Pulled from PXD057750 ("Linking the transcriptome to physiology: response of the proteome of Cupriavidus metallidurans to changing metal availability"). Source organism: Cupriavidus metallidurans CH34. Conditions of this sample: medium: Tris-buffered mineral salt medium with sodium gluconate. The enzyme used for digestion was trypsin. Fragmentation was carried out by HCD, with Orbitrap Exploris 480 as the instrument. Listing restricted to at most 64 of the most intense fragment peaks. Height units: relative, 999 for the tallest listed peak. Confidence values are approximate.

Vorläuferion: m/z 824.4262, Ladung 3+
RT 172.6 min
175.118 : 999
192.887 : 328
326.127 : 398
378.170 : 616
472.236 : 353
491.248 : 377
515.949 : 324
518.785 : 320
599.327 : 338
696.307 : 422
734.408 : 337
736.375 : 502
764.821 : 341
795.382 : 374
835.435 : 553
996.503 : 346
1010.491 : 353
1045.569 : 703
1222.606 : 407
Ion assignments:
175.118: y1
326.127: b3
696.307: b7
736.375: y6
795.382: b8
835.435: y7
Peptide: GHMIADAVTIIGTQDIVFGEIDR - 90%
Monoisotopic mass: 2470.2526 Da
Matched intensity: 39%
Bonds covered: 6 of 22
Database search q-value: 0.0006
Source protein: NADH-quinone oxidoreductase subunit D (nuoD, Q1LPW0)
Residues: 395-417
Neutral mass: 2470.257 Da
Residues the ladder does not order: G1-M3, I4-A7, T9-I16, F18-D22